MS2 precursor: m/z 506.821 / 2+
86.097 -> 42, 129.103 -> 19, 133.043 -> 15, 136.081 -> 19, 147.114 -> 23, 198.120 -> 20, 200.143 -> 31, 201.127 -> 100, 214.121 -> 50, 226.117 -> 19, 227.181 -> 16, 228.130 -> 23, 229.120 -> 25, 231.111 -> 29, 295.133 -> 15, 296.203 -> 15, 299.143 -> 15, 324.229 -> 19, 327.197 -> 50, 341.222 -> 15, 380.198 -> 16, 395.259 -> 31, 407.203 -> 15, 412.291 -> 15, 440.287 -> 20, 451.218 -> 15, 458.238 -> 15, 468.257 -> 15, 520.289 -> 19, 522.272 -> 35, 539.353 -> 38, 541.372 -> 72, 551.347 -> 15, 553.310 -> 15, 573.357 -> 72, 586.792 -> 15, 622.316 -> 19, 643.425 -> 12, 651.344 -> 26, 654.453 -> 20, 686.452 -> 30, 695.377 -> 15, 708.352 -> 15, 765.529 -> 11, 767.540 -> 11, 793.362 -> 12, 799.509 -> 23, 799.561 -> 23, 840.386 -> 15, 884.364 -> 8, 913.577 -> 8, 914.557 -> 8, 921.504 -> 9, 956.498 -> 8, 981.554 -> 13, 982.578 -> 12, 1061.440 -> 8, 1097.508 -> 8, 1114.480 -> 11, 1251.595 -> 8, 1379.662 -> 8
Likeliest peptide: LNVIRRNK
Confidence in the match: very likely
Mods: none
Chemical formula: C43H81N17O11
Intensity explained: 25%
Backbone bonds with an ion: 4 of 7
Annotated peaks: 147.114 is y(1) +K | 573.357 is y(4) +RRN | 686.452 is y(5) +I | 228.130 is b(2) +LN | 327.197 is b(3) +V | 440.287 is b(4) +I | 129.103 is y(1)-H2O | 200.143 is a(2) | 412.291 is a(4) | 86.097 is immonium L/I

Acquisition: Organism(s): Homo sapiens. Experimental condition: strain: induced pluripotent stem cell line 606A1, passage 46; material: cell lysate. The peptides result from digestion with trypsin. Acquisition instrument: TripleTOF 5600.